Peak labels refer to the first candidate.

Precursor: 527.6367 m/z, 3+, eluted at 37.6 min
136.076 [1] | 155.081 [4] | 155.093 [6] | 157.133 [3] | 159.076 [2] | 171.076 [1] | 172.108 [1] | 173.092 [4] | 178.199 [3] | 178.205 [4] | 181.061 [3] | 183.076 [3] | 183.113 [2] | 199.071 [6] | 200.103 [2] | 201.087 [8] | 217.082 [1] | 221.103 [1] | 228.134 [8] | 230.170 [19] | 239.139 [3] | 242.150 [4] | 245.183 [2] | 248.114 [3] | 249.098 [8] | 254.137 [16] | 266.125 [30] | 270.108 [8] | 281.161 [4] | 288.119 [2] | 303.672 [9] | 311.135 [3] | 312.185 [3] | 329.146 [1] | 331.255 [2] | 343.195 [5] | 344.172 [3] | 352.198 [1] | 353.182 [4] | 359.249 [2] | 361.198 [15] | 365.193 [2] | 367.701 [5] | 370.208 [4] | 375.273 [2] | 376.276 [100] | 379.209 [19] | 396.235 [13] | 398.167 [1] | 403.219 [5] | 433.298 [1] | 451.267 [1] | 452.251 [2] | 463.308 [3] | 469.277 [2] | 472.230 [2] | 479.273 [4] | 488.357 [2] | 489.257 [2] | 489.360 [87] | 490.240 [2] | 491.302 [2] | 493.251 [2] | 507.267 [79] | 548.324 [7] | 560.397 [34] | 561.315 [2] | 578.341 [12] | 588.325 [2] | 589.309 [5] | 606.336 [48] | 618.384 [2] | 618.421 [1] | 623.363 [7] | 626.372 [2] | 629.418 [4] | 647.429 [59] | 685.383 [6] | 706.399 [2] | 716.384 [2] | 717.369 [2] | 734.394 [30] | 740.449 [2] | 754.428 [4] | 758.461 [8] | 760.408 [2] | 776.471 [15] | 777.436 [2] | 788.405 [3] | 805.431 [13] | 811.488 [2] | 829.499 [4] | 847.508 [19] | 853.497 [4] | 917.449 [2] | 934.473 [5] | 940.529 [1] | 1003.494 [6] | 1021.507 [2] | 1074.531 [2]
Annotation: {"376.276": "y1", "489.360": "y2", "245.183": "y2^2", "560.397": "y3", "647.429": "y4", "776.471": "y5", "847.508": "y6", "266.125": "b2", "379.209": "b3", "507.267": "b4", "254.137": "b4^2", "606.336": "b5", "303.672": "b5^2", "734.394": "b6", "367.701": "b6^2", "805.431": "b7", "403.219": "b7^2", "934.473": "b8", "1021.507": "b9", "359.249": "y1-NH3", "629.418": "y4-H2O", "758.461": "y5-H2O", "829.499": "y6-H2O", "248.114": "b2-H2O", "249.098": "b2-NH3", "361.198": "b3-H2O", "489.257": "b4-H2O", "490.240": "b4-NH3", "588.325": "b5-H2O", "589.309": "b5-NH3", "716.384": "b6-H2O", "717.369": "b6-NH3", "788.405": "b7-NH3", "917.449": "b8-NH3", "1003.494": "b9-H2O", "1074.531": "b10-H2O", "479.273": "a4", "578.341": "a5", "706.399": "a6", "777.436": "a7", "159.076": "internal SA", "172.108": "internal QA-CO", "173.092": "internal AE-CO", "183.076": "internal AE-H2O", "199.071": "internal ES-H2O", "200.103": "internal QA", "201.087": "internal AE", "217.082": "internal ES", "228.134": "internal QV", "242.150": "internal QL", "270.108": "internal AES-H2O", "288.119": "internal AES", "311.135": "internal QAE-H2O", "329.146": "internal QAE", "370.208": "internal QLQ", "469.277": "internal QLQV", "230.170": "tag ion"}
Peptide candidates:
1. HQLQVQAESALK[+229.1629] (confidence 0.99)
Modifications: a TMT 6/10/11-plex tag on K12
Formula: C66[13C]4H118N19[15N]O21
Monoisotopic mass: 1579.8885 Da
Explained intensity: 85%
Bond coverage: 10 of 11
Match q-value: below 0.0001
From protein: Early endosome antigen 1 (Eea1, Q8BL66)
Observed mass: 1579.888 Da
Residues the ladder does not order: H1-Q2

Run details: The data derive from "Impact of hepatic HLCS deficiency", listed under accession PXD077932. Taxon: Mus musculus. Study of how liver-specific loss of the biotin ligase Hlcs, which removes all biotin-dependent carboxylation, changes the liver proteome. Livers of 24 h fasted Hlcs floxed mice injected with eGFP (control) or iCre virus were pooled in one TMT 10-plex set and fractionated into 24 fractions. Recorded for this sample: run type: fraction series; material: liver; genotype: Hlcs floxed; time: 24 h fasted; tmt mix: eGFP-injected control and iCre-injected Hlcs liver knockout; fraction: 21. The protein sample was treated with trypsin for digestion. Setup: Orbitrap Fusion Lumos, HCD.